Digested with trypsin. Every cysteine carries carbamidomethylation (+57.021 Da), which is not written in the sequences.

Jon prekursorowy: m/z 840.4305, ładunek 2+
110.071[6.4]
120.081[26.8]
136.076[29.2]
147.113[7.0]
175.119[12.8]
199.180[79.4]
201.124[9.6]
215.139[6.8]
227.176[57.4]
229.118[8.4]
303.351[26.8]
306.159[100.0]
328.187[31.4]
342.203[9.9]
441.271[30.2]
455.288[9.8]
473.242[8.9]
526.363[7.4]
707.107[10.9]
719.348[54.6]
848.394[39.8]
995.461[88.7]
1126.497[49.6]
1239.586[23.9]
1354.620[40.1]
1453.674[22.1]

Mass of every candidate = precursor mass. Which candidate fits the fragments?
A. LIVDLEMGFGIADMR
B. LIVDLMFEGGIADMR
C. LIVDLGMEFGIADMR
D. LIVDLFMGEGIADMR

Answer: B
Ion types: b and y; matched: 8 for A, 11 for B, 8 for C and 9 for D.

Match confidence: near certain
Fragment matches: 306.16: y2 | 995.46: y9 | 199.18: a2 | 227.18: b2 | 719.35: y7 | 1126.50: y10 | 1354.62: y12 | 848.39: y8 | 328.19: internal-IVD | 441.27: b4 | 120.08: Imm-F | 1239.59: y11 | 1453.67: y13 | 175.12: y1 | 201.12: internal-DL-CO | 229.12: internal-DL